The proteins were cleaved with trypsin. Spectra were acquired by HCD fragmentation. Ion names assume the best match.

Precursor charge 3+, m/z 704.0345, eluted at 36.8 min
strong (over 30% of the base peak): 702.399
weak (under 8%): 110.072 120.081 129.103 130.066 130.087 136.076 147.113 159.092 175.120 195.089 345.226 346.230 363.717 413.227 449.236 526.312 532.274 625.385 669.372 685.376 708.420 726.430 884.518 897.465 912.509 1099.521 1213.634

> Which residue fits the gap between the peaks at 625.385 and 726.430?
Measured gap 101.045 versus residue mass 101.048: a match to threonine (T).

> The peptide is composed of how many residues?
19 residues.

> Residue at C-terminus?
The residue is lysine (K).

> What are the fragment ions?
110.072 → H immonium
129.103 → y1-H2O+
130.087 → y1-NH3+
147.113 → y1+
159.092 → W immonium
363.717 → b7++
413.227 → b4+
449.236 → y8++
526.312 → b5+
625.385 → b6+
669.372 → y6+
708.420 → b7-H2O+
726.430 → b7+
884.518 → a8+
897.465 → y8+
912.509 → b8+
1099.521 → y10+
1213.634 → b11+

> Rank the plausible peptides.
- RAGQIVTWVSDPMHGNTIK (confidence 99%)

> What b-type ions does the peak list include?
b4, b5, b6, b7, b8 and b11.

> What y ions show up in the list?
y1, y6, y8 and y10.

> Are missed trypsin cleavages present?
1, after R1.